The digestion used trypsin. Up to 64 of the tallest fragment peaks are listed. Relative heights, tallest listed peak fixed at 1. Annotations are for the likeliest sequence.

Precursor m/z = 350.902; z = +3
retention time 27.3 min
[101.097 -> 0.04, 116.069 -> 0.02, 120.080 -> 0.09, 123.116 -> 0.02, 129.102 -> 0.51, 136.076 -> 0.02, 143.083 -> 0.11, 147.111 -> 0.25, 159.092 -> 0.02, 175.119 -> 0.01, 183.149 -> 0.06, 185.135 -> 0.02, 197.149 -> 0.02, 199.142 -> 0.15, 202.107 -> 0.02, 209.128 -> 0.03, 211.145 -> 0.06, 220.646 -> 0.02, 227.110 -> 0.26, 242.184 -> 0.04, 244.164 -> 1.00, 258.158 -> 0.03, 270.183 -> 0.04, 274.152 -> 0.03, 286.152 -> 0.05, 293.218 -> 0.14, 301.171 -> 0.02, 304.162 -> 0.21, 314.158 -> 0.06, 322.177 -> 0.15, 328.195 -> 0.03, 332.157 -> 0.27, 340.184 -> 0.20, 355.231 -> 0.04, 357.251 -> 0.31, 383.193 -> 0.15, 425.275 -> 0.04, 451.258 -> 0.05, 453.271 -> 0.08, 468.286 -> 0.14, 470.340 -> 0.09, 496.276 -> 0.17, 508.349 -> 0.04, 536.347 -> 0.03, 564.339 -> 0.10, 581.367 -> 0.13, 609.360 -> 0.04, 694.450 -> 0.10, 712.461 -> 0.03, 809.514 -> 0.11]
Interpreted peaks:
ion	m/z
y1 +K	147.11
y2 +P	244.16
y3 +L	357.25
y4 +I	470.34
y6 +EL	712.46
y7 +P	809.51
b2 +LK	242.18
b4 +PE	468.29
b5 +L	581.37
b6 +I	694.45
y1-H2O	129.10
b4-NH3	451.26
b5-NH3	564.34
internal LP-CO	183.15
internal LP	211.15
internal PELI	453.27
Interpretation: LKPELILPK
Estimated probability: 99%
Mods: none
Chemical formula: C51H91N11O12
Theoretical neutral mass: 1049.6849 Da
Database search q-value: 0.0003
Neutral mass: 1049.684 Da
Residues the ladder does not order: L1-K2